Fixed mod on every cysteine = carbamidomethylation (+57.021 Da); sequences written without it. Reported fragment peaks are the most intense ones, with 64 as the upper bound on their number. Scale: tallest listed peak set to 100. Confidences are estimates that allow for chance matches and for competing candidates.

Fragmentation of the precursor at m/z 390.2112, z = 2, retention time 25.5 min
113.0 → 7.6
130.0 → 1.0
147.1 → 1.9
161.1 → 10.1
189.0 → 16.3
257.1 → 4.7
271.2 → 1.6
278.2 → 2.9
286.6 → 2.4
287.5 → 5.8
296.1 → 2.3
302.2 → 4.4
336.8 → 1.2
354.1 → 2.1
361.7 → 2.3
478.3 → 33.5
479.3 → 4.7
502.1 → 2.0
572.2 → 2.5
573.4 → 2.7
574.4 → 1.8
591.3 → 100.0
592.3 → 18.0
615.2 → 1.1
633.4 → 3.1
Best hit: GMISLMK
Assignment confidence: almost certain
PTMs: none
Formula: C33H62N8O9S2
Theoretical neutral mass: 778.4081 Da
Precursor mass error: -0.3 ppm
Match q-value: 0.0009
Protein's organism: Homo sapiens
Precursor neutral mass: 778.408 Da
Termini: one end was not made by the enzyme
Order taken from the database: S4-L5
Assignments: 147.1 y1; 161.1 a2; 189.0 b2; 278.2 y2; 296.1 y5(2+); 302.2 b3; 361.7 y6(2+); 478.3 y4; 479.3 y4+i; 573.4 y5-H2O; 591.3 y5; 592.3 y5+i; 633.4 b6

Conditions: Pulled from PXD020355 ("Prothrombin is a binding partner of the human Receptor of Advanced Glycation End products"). The sample under study is from Homo sapiens. Conditions of this sample: material: plasma; extract: pull-down eluate, SDS-PAGE gel band, trypsin and chymotrypsin in-gel digest; fraction: gel spot 36. For digestion, trypsin was used. MS/MS on LTQ Orbitrap, fragmentation by CID. Fragments were measured at unit resolution, so match them within 0.5 m/z.